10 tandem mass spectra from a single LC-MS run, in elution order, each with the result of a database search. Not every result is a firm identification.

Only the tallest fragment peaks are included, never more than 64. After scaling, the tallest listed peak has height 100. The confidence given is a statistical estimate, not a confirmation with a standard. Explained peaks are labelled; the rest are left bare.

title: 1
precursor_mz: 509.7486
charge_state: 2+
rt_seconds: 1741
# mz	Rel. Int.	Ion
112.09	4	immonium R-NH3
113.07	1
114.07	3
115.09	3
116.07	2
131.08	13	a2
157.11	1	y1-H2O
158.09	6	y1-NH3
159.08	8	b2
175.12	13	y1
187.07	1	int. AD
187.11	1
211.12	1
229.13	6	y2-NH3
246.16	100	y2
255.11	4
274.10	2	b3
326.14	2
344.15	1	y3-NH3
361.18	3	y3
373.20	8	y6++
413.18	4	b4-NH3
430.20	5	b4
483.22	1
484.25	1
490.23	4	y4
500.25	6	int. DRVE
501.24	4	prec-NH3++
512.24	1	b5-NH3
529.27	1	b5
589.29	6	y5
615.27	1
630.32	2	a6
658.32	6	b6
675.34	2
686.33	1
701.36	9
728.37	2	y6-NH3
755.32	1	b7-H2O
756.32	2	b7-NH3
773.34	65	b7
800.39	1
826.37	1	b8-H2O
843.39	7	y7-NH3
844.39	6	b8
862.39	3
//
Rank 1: SADRVEDAR 0.99
Intensity explained: 89%
Protein: 30S ribosomal protein S1 (rpsA, Q1LQG8)

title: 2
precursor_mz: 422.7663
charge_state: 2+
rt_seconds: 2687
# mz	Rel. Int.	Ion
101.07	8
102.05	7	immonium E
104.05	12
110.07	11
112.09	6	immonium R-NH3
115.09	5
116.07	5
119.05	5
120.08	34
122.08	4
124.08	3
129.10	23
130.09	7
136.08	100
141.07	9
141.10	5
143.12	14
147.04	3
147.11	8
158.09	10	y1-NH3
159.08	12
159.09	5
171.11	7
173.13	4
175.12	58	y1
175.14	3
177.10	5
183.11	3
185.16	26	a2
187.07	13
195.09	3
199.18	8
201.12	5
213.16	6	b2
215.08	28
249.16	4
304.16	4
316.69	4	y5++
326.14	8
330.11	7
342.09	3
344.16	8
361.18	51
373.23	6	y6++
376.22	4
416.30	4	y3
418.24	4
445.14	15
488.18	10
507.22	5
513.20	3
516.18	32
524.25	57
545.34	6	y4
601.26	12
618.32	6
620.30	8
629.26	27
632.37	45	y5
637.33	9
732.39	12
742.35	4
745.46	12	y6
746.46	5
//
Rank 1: VLSELKR 0.95
Intensity explained: 23%
Protein: Ribonuclease G (rng, Q1LQB2)

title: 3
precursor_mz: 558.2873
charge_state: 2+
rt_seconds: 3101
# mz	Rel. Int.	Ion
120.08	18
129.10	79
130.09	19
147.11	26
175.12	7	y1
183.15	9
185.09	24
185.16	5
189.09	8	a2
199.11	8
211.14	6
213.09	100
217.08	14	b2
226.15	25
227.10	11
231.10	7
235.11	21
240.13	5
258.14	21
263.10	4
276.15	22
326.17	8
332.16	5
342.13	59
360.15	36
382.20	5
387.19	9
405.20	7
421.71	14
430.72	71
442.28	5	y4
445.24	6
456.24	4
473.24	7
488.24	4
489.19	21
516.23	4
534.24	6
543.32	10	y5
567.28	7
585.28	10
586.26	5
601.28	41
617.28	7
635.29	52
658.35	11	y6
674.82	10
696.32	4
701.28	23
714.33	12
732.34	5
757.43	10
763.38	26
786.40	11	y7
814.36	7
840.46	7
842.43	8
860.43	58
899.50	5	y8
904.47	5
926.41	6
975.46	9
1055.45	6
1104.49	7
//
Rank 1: SELQDTPAVR 0.85
Intensity explained: 7%
Protein: Large ribosomal subunit protein uL30 (rpmD, Q1LI55)

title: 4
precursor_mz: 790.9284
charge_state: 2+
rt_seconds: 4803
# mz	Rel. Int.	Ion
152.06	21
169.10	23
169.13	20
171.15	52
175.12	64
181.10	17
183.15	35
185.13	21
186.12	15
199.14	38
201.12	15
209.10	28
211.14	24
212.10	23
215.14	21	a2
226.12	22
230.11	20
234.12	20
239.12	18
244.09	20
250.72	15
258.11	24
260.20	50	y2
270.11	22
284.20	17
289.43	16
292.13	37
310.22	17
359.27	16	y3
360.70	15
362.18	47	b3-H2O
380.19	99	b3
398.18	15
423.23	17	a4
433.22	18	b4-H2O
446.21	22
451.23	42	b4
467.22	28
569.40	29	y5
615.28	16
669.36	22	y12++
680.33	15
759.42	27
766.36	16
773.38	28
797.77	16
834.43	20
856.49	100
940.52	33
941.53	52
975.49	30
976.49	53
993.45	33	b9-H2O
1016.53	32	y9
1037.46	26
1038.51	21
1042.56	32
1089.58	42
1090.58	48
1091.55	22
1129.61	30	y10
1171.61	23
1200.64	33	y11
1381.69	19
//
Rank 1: ELHAIDATC(+57.02)PLVIK picked at isotope +1 0.99
Intensity explained: 26%
Protein: 4-hydroxy-3-methylbut-2-enyl diphosphate reductase (ispH, Q1LFP0)

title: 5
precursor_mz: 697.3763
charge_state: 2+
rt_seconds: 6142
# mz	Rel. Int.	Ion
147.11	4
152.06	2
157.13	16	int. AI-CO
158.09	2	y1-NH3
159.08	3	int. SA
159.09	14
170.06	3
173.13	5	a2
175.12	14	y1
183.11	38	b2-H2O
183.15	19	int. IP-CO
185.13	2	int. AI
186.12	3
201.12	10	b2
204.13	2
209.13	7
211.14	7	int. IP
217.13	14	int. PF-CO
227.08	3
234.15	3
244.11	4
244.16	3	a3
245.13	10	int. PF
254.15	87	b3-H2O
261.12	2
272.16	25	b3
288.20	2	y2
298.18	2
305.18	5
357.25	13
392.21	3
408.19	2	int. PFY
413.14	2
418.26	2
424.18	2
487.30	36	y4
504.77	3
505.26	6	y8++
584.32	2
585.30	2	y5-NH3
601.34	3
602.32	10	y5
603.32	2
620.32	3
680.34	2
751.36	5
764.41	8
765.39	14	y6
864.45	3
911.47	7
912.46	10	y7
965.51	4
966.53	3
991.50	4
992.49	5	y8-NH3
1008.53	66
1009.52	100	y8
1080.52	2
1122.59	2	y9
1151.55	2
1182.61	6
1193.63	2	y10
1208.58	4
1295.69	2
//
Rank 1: LSAIPFYN(+0.98)AQLR 0.98
Intensity explained: 68%
Protein: Peptidase M20 dimerisation domain-containing protein (Rmet_3665, Q1LH39)

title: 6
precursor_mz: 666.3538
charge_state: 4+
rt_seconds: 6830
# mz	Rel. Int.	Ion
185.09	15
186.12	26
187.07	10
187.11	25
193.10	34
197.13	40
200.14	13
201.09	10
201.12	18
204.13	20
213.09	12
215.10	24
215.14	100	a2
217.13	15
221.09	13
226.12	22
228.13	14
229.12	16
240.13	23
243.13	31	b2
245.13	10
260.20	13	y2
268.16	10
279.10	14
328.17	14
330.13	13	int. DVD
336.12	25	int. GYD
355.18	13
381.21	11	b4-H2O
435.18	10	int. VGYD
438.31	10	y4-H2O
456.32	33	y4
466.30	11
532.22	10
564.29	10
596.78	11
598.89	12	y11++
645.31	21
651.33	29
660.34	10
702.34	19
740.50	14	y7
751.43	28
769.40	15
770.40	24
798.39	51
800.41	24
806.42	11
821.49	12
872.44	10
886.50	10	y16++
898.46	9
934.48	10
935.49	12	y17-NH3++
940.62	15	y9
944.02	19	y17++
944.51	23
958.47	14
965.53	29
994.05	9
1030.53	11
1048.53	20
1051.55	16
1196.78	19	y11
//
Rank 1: EIVGYDVDMC(+57.02)NAVAK(+57.02)SLGVKPVLK 0.40

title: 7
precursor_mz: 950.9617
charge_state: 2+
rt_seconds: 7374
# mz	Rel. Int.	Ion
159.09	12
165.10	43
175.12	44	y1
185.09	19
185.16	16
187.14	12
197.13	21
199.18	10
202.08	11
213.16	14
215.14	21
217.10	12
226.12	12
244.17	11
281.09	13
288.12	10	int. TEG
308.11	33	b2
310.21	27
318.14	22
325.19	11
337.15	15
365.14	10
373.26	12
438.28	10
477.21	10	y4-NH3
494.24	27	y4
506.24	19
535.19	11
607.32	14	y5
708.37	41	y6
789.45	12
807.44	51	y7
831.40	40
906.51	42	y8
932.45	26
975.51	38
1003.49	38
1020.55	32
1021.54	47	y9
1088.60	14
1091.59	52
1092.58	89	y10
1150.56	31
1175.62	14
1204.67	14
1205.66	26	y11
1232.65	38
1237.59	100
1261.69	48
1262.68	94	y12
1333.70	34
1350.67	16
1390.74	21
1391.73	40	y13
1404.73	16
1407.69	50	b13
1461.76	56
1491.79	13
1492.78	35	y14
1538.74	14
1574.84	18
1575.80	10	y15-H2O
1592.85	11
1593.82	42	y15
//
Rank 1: FC(+57.02)TTEGLAN(+0.98)VVTLSTMR 0.95
Intensity explained: 40%
Protein: Thiol peroxidase (tpx, Q1LIT6)

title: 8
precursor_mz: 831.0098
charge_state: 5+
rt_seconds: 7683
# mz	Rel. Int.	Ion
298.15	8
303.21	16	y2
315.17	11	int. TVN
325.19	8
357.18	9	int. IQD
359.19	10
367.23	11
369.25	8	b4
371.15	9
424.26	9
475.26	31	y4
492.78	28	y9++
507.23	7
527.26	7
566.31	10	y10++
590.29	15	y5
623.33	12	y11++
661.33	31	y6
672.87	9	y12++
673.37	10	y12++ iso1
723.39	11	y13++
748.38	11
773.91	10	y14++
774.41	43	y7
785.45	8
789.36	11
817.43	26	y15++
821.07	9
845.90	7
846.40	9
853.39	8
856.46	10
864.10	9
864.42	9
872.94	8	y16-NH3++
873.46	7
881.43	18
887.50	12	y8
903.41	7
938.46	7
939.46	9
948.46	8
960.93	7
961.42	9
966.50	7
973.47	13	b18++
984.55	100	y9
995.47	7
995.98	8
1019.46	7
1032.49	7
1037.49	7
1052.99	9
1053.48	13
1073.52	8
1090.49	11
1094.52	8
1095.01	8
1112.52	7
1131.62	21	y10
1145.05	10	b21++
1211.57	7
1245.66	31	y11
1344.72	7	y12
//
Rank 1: AIALSVDSVESHHGWIQDIN(+0.98)DTQSTTVNFPILADGDRK 0.70 or AIALSVDSVESHHGWIQDINDTQ(+0.98)STTVNFPILADGDRK 0.05

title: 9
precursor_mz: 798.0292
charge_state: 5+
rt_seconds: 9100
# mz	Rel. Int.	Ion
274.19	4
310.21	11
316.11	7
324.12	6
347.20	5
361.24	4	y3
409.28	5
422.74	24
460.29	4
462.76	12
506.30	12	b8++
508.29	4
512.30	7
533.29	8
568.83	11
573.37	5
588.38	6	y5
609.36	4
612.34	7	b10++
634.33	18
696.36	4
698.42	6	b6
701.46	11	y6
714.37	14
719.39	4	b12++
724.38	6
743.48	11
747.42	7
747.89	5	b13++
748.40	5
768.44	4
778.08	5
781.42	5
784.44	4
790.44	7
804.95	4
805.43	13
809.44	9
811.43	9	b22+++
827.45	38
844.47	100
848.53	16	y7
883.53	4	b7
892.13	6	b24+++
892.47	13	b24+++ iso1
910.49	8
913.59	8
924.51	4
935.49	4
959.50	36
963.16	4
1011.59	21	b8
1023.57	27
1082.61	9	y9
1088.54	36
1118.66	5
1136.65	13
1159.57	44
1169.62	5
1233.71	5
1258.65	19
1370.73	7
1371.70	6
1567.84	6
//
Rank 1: RVSELLK(+57.02)QPDVDGIVITHGTDTIEETAYFLNLTLK 0.40

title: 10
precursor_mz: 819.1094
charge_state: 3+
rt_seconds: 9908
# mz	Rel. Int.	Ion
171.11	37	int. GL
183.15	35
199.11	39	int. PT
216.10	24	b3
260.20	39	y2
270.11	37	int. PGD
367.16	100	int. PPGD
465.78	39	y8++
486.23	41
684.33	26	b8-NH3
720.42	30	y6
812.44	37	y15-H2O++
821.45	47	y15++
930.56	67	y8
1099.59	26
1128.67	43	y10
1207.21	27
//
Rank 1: GGTISLN(+0.98)GLPPGDFPTPIFDVVLK 0.90
Intensity explained: 81%
Protein: alcohol dehydrogenase (adh, Q1LPE7)

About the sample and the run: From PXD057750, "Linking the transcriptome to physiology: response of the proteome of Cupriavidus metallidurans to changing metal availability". Taxon: Cupriavidus metallidurans CH34. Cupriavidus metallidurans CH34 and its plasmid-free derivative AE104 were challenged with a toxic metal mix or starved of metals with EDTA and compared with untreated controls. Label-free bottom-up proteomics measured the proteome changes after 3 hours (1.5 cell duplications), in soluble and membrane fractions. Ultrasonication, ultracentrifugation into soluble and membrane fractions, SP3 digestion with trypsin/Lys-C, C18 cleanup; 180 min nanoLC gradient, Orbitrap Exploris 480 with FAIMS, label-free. Cleaved with trypsin. Fragment spectra were generated by HCD and measured on Orbitrap Exploris 480.